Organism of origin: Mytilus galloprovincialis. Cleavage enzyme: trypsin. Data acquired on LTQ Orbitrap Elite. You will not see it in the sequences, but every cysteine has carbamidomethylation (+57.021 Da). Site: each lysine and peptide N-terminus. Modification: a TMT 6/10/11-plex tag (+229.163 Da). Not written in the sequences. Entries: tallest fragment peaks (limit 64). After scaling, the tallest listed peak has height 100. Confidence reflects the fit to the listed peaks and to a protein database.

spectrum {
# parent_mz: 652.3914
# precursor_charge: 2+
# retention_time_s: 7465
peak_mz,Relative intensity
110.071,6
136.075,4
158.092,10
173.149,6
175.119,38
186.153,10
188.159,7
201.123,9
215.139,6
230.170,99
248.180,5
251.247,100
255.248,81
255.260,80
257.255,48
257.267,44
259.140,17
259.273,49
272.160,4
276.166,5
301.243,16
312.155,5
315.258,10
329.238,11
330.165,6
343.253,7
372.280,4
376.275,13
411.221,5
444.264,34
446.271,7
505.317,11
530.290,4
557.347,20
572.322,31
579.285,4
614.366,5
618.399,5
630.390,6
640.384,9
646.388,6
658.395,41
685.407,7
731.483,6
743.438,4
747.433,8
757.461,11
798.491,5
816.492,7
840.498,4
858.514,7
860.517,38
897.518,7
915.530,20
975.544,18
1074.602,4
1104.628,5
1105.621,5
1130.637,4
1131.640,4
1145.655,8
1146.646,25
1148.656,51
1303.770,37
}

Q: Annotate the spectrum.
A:
158.09	y1-17
175.12	y1
230.17	whole tag
259.14	y2-17
272.16	int. TGL
276.17	y2
301.24	a1
312.16	int. DLT-18
329.24	b1
330.17	int. DLT
444.26	b2
446.27	y4
530.29	y5-17
557.35	b3
640.38	b4-18
646.39	y6
658.40	b4
747.43	y7
757.46	b5
840.50	b6-18
858.51	b6
860.52	y8
897.52	b7-18
915.53	b7
975.54	y9
1303.77	precursor

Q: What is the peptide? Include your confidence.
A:
  VDLTVTGLTR - very high

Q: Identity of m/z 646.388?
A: m/z 646.388 is due to y6, that is, the last 6 residues (VTGLTR), charge 1+.